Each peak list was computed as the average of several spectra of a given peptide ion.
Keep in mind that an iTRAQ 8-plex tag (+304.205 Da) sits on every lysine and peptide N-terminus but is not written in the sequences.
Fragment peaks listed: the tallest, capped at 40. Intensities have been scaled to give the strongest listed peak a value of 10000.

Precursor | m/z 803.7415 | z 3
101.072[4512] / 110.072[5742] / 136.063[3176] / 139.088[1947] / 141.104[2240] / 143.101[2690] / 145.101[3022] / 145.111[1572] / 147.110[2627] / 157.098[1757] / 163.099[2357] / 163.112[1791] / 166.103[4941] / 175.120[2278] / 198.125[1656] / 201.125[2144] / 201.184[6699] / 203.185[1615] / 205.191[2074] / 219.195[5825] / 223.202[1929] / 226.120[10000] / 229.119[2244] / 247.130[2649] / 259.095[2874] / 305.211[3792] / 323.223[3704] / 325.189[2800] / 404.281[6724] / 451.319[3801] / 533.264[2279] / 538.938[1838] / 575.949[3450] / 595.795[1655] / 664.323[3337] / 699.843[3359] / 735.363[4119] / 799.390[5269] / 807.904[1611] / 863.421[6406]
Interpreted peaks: 247.130 y2 | 404.281 b1 | 595.795 b8^2 | 664.323 b9^2 | 699.843 b10^2 | 735.363 b11^2 | 799.390 b12^2 | 863.421 b13^2 | 229.119 y2-H2O | 325.189 int(PQV) | 101.072 imm. Q | 110.072 imm. H | 305.211 cleaved tag
Match: VYAGN[+0.9840]EHNHAAQQPQVLDI
Confidence: tentative, 50%
Runners-up: VYAGNEHN[+0.9840]HAAQQPQVLDI, tentative, 40%
Protein's organism: Escherichia coli

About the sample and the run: The sample under study is from Escherichia coli. Dissociation method: HCD.